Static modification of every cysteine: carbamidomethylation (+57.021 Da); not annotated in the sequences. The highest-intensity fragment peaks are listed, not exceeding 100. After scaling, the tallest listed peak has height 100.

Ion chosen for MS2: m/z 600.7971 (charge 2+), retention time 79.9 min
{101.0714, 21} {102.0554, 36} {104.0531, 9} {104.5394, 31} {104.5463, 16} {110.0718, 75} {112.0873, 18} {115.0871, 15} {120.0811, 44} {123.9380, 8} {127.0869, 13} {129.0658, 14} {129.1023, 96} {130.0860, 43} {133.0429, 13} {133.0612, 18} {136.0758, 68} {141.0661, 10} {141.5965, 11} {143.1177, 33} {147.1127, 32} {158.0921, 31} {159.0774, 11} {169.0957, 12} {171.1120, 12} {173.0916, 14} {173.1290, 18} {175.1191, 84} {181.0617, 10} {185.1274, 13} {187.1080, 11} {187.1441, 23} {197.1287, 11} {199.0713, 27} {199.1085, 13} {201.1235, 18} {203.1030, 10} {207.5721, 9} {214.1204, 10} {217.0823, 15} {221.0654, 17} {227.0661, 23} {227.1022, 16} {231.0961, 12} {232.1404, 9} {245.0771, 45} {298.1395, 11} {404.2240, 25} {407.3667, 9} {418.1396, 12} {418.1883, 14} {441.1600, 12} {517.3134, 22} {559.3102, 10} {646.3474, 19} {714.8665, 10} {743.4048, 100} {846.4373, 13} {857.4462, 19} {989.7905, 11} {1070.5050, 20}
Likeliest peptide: EDVNPEIASAR (0.99)
Formula: C49H81N15O20
Calculated monoisotopic mass: 1199.5782 Da
Precursor error: +1.2 ppm
Explained intensity: 32%
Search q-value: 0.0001
Protein match: Glutathione hydrolase proenzyme (ggt, A0A0H3LQ54)
Order not fixed by the main ion series: E1-D2, A8-A10
Matched peaks:
m/z 102.0554: a1
m/z 112.0873: imm(R-NH3)
m/z 158.0921: y1-NH3
m/z 175.1191: y1
m/z 217.0823: a2
m/z 227.0661: b2-H2O
m/z 245.0771: b2
m/z 404.2240: y4
m/z 441.1600: b4-NH3
m/z 517.3134: y5
m/z 646.3474: y6
m/z 743.4048: y7
m/z 857.4462: y8

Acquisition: The sample originates from Bordetella bronchiseptica. Experimental condition: material: cells; medium: Stainer-Scholte medium. Peptides were produced with trypsin as the protease. Recorded on Q Exactive.